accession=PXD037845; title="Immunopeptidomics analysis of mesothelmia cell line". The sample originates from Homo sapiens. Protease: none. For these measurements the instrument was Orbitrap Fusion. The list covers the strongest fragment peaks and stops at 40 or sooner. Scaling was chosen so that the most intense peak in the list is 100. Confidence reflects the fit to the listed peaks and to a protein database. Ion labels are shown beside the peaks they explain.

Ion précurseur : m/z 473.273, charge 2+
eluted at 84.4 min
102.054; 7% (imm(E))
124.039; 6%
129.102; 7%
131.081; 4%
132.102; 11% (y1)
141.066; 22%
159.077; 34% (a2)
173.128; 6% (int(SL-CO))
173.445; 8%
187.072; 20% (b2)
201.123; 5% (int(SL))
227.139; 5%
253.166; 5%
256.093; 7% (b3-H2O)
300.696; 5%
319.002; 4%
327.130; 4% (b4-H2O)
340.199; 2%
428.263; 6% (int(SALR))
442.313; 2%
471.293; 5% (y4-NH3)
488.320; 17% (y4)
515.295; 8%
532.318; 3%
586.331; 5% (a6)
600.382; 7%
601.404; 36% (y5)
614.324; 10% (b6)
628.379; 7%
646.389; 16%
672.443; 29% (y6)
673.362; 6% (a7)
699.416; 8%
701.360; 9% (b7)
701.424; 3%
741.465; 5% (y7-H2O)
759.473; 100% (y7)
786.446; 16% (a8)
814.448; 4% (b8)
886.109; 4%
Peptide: GESALRSLI
Estimated confidence: 95%
Could also be: GESALSRLL (confidence 5%)
Different peptides fit this precursor.
Chemical formula: C40H72N12O14 | Backbone bonds with an ion: 7 of 8 | Source protein: BLOC-2 complex member HPS5 (HPS5, Q9UPZ3) | Position in protein: 860-868 | Protein's organism: Homo sapiens | Measured neutral mass: 944.531 Da | Residues whose order the peaks leave open: G1-E2